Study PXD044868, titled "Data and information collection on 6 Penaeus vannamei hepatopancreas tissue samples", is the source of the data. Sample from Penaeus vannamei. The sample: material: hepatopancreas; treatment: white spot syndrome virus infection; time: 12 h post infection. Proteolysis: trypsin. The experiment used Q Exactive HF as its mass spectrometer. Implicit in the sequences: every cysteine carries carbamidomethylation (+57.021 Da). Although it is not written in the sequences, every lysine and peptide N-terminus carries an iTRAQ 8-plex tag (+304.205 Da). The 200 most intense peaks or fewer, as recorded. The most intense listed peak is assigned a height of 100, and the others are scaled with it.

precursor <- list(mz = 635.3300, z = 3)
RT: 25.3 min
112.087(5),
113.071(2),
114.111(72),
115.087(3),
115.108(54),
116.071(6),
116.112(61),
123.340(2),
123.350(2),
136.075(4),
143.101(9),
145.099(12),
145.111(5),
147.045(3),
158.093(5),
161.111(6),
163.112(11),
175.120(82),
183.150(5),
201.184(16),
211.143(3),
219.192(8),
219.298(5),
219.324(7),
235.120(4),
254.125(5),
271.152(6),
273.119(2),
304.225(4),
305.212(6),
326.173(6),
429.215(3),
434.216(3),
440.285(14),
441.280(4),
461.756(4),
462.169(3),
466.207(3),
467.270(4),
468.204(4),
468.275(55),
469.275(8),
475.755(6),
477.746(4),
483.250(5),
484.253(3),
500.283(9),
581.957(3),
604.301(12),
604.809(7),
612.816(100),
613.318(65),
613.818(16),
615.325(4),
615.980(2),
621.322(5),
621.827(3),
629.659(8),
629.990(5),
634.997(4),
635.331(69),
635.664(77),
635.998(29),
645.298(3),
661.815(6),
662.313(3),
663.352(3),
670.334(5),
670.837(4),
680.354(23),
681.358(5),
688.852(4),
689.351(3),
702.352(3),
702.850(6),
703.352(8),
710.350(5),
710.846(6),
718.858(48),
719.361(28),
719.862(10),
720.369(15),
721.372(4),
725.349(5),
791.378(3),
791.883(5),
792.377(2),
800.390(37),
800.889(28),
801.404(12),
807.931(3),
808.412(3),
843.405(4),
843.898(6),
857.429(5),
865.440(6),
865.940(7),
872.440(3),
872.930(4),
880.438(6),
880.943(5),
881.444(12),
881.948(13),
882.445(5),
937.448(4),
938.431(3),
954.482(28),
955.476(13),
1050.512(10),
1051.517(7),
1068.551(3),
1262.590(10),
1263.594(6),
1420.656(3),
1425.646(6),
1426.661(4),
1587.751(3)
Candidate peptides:
* YPDNRPHGYPLDR 0.99
Mods: only the fixed ones; Chemical formula: C78[13C]7H126N25[15N]O24; Precursor mass error: +2.0 ppm; Bond coverage: 9 of 12; Observed mass: 1902.968 Da; Order not shown by the fragments: N4-R5, H7-G8, P10-L11
Fragment assignments: imm(R-NH3) 112.09 | reporter ion 114.11 | reporter ion 115.11 | reporter ion 116.11 | imm(Y) 136.08 | y1-NH3 158.09 | y1 175.12 | PL-CO internal 183.15 | PL internal 211.14 | PH internal 235.12 | NR internal 271.15 | y2-NH3 273.12 | whole tag 305.21 | PLD internal 326.17 | y7^2 429.22 | a1 440.29 | b1 468.28 | b1 13C 469.28 | b5^2 475.76 | y8^2 477.75 | y4-NH3 483.25 | y4-NH3 13C 484.25 | y4 500.28 | y10-NH3^2 604.30 | y10^2 612.82 | y10^2 13C 613.32 | y10^2 13C2 613.82 | b8^2 621.32 | b8^2 13C 621.83 | parent-NH3^3 629.66 | parent-NH3^3 13C 629.99 | parent^3 635.33 | parent^3 13C 635.66 | parent^3 13C2 636.00 | y11-NH3^2 661.82 | y11-NH3^2 13C 662.31 | y5 663.35 | y11^2 670.33 | y11^2 13C 670.84 | b3 680.35 | b3 13C 681.36 | y6-H2O 702.35 | b9^2 702.85 | y6-NH3 703.35 | y12-NH3^2 710.35 | y12-NH3^2 13C 710.85 | y12^2 718.86 | y12^2 13C 719.36 | y12^2 13C2 719.86 | y12^2 13C3 720.37 | b11^2 807.93 | y7 857.43 | b12^2 865.44 | b12^2 13C 865.94 | y8-NH3 937.45 | y8 954.48